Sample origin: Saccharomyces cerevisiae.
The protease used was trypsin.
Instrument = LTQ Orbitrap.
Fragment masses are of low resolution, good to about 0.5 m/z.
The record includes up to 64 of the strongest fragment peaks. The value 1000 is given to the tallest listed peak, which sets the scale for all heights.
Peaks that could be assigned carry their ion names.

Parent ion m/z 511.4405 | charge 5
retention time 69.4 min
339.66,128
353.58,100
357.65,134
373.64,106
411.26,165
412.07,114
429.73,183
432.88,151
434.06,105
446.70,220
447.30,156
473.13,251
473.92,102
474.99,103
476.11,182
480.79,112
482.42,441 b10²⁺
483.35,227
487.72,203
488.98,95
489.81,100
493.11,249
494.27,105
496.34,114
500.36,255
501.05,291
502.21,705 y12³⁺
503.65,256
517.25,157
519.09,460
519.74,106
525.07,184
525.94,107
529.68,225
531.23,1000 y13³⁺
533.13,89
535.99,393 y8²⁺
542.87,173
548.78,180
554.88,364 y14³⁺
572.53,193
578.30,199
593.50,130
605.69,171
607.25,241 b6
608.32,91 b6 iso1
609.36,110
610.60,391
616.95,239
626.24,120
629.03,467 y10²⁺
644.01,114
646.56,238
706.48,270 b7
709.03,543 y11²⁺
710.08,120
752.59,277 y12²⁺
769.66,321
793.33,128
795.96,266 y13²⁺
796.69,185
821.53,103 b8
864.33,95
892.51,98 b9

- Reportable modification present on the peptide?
  Yes (carbamidomethylation on C13, carbamidomethylation on C18 and a heavy SILAC label on K23).

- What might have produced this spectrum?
  VGDHVVVDAASSC(cam)ADLHC(cam)WPHSK(+6) [0.99]

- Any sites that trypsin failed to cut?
  Missed sites: 0.

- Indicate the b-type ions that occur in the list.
  b6, b7, b8, b9 and b10.